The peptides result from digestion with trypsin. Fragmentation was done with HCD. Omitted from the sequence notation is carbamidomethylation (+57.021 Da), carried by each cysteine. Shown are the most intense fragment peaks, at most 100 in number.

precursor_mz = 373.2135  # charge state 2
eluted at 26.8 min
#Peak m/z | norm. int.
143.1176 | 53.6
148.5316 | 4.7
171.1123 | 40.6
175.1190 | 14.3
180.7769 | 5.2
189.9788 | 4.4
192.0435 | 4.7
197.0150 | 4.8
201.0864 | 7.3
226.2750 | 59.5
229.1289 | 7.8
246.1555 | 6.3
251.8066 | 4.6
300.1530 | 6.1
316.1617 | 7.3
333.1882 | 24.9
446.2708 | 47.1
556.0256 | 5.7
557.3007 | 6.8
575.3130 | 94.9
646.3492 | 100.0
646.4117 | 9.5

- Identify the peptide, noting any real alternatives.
  VAELSAR 99%

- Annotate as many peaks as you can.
  - y1, 175.1190
- y2, 246.1555
- y3, 333.1882
- y4, 446.2708
- y5, 575.3130
- y6, 646.3492
- b2, 171.1123
- b3, 300.1530
- y2-NH3, 229.1289
- y3-NH3, 316.1617
- y5-H2O, 557.3007
- a2, 143.1176
- int AE, 201.0864